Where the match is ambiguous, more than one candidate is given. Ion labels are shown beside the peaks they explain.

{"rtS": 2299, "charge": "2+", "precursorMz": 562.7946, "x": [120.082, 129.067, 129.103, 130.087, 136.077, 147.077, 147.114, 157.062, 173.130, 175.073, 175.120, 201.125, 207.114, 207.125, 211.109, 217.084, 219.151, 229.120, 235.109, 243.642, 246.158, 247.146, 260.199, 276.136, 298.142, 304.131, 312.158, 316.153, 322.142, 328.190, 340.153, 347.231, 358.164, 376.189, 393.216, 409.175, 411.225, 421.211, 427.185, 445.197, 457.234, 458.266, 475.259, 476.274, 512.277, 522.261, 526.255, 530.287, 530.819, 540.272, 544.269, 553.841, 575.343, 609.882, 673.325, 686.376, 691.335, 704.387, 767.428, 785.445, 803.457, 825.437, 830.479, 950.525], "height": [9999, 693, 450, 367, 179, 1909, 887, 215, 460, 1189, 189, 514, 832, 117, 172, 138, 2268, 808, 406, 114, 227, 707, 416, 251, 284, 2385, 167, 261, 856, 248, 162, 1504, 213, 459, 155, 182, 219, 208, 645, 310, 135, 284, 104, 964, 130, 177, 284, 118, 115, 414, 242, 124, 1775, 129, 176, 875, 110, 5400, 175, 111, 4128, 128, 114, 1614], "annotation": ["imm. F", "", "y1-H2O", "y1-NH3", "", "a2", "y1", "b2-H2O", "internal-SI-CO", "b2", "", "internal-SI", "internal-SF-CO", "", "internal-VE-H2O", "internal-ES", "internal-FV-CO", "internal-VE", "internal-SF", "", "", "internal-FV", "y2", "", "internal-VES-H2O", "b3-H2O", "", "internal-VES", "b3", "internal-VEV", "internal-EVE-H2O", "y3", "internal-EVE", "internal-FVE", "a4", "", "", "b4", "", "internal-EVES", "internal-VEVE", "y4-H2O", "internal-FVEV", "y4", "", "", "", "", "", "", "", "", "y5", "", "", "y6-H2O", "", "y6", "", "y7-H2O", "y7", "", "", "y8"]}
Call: SSFVEVESIK, 99%
Molecular formula: C50H81N11O18
Mass error: -1.3 ppm
Share of listed intensity explained: 89%
Measured neutral mass: 1123.575 Da
Termini: one end was not made by the enzyme

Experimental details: Proteins were cut into peptides with trypsin. Instrument: Orbitrap Exploris 480; fragmentation: HCD.